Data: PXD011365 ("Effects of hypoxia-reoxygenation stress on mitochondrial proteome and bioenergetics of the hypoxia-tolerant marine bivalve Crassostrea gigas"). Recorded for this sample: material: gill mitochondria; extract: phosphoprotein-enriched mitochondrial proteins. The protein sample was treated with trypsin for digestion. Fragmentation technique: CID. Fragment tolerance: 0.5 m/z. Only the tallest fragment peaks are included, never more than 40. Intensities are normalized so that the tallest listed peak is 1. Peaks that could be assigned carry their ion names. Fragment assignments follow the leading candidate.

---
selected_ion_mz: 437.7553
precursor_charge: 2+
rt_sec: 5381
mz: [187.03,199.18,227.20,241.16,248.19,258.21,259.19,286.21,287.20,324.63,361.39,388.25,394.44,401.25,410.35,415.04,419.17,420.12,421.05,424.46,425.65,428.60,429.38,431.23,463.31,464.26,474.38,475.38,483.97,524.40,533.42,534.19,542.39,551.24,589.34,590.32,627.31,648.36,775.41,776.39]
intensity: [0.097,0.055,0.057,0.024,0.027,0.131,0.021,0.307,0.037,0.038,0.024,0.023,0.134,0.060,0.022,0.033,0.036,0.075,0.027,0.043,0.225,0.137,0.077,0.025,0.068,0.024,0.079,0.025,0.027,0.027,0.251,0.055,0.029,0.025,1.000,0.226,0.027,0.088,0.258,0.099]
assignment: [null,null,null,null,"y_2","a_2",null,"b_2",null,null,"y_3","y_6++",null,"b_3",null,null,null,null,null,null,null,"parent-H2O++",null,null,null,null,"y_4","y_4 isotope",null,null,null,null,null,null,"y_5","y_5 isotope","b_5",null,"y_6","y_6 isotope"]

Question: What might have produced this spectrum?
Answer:
- VWDILTK 99%

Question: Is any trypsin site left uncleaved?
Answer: Zero.

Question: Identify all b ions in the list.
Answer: b2, b3 and b5.

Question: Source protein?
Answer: Mono(ADP-ribosyl)transferase (A0A8W8I550), residues 33 to 39 (other genes whose proteins hold it: 1).

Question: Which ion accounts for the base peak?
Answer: Ion y_5 is the peak at m/z 589.34: the last 5 residues (DILTK), charge 1+.